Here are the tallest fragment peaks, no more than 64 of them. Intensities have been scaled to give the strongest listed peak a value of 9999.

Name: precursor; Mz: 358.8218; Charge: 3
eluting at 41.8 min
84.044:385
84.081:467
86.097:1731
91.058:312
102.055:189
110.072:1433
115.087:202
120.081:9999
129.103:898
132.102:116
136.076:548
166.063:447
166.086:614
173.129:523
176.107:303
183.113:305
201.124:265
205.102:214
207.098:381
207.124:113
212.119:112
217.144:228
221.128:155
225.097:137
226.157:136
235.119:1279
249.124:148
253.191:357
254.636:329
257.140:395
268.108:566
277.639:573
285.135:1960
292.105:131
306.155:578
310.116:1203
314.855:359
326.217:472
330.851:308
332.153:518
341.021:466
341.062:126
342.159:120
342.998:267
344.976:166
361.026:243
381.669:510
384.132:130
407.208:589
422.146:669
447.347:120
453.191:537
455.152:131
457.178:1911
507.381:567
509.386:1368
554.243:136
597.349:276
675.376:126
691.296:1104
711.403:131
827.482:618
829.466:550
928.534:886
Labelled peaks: y1 +F = 166.09; b2 +FH = 285.14; b3 +G = 342.16; b4 +D = 457.18; b5 +P = 554.24; b6 +H = 691.30; b7(2+) +A = 381.67; y2-64 = 249.12; a2 = 257.14; internal-PH-28 = 207.12; internal-PH = 235.12; internal-PHA = 306.16; internal-HGD = 310.12; internal-PHAM[Oxidation] = 453.19; Imm-H = 110.07; Imm-F = 120.08
Peptide matches: {"FHGDPHAM[Oxidation]F": "confident"}
Molecular formula: C49H63N13O13S
Monoisotopic mass: 1073.4389 Da
Explained intensity: 54%
Cleavages seen: 7 of 8
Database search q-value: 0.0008
Organism: Homo sapiens
Observed mass: 1073.444 Da

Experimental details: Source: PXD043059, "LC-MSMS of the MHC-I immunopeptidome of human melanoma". The sample is from Homo sapiens. Sample conditions: extract: MHC class I immunoprecipitated peptides. The peptides under study were measured in the absence of a protease digestion step. Instrument for these spectra: orbitrap.